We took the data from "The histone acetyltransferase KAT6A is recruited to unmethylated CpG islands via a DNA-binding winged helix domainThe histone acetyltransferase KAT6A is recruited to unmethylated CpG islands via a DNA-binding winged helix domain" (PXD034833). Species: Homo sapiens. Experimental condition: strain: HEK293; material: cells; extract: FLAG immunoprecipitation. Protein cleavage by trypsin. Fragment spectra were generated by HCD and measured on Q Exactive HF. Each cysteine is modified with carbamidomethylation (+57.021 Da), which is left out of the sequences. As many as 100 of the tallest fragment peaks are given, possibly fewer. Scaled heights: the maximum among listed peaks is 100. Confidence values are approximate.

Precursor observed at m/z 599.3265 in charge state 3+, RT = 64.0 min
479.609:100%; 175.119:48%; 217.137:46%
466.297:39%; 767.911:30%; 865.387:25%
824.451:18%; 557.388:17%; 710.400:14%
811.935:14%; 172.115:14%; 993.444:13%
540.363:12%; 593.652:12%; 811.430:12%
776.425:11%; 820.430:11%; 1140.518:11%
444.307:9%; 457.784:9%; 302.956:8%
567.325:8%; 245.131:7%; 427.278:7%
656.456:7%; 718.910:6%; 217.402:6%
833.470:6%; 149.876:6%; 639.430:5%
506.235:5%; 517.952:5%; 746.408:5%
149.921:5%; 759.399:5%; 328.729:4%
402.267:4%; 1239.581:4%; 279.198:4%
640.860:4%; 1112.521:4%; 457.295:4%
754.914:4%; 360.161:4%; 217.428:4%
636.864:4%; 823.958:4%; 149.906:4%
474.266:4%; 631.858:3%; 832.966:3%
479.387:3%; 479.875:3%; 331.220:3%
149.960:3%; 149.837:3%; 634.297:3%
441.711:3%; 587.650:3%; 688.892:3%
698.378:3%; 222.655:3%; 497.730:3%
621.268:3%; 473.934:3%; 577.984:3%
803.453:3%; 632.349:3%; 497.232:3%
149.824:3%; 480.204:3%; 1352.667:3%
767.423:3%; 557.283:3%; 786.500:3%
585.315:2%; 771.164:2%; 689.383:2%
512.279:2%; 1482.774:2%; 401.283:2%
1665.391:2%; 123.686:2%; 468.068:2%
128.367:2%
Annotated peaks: 175.119 -> y1+; 331.220 -> y2+; 444.307 -> y3+; 222.655 -> y3++; 557.388 -> y4+; 279.198 -> y4++; 656.456 -> y5+; 328.729 -> y5++; 402.267 -> y6++; 466.297 -> y7++; 567.325 -> y9++; 718.910 -> y11++; 479.609 -> y11+++; 776.425 -> y12++; 517.952 -> y12+++; 832.966 -> y13++; 245.131 -> b2+; 360.161 -> b3+; 865.387 -> b7+; 993.444 -> b8+; 497.232 -> b8++; 1140.518 -> b9+; 1239.581 -> b10+; 1352.667 -> b11+; 811.430 -> b13++; 427.278 -> y3-NH3+; 540.363 -> y4-NH3+; 639.430 -> y5-NH3+; 786.500 -> y6-NH3+; 457.784 -> y7-NH3++; 636.864 -> y10-NH3++; 710.400 -> y11-NH3++; 767.423 -> y12-H2O++; 767.911 -> y12-NH3++; 823.958 -> y13-H2O++; 824.451 -> y13-NH3++; 217.137 -> a2+; 1112.521 -> a9+; 593.652 -> precursor-NH3+++; 506.235 -> int. DFRS; 497.730 -> b8++ iso1; 811.935 -> b13++ iso1; 833.470 -> y13++ iso1
Best candidate: MLDFRSDQFVIIRR
Conf.: confident
Modified residues: none; Formula: C80H130N24O21S; Monoisotopic mass: 1794.9563 Da; Precursor mass error: +0.8 ppm; Share of listed intensity explained: 78%; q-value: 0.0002; Protein match: Histone acetyltransferase KAT6A (KAT6A, Q92794); Observed mass: 1794.958 Da; Order taken from the database: F4-R5, S6-D7